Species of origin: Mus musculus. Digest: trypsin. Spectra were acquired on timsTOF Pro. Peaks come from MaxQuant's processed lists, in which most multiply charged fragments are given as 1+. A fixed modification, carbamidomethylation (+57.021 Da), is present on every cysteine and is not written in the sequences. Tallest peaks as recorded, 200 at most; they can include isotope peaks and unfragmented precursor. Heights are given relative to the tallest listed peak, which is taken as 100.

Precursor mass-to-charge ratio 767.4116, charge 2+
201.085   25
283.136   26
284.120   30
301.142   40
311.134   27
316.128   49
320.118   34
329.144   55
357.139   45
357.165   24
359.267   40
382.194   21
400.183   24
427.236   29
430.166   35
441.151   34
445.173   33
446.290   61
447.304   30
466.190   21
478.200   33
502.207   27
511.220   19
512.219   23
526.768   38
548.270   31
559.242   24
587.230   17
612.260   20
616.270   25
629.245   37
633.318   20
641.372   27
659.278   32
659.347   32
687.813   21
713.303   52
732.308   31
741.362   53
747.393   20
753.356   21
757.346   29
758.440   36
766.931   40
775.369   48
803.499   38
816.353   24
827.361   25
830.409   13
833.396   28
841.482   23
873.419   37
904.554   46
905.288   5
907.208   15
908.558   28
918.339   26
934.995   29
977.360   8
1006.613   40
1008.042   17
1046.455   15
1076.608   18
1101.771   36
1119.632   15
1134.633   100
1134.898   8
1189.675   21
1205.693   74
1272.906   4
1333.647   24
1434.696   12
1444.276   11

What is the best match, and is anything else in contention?
AEQAETTMLLSLVK
Estimated confidence: 99%

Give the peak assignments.
359.267 y3, 446.290 y4, 803.499 y7, 904.554 y8, 1134.633 y10, 1205.693 y11, 201.085 b2, 329.144 b3, 400.183 b4, 311.134 b3-H2O, 511.220 b5-H2O, 612.260 b6-H2O, 713.303 b7-H2O

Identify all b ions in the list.
b2, b3 and b4.

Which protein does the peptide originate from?
Coiled-coil domain-containing protein 63 (Ccdc63, Q8CDV6), residues 65 to 78.

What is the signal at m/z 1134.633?
m/z 1134.633 is due to y10, that is, the last 10 residues (ETTMLLSLVK), charge 1+.

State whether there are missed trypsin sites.
None present.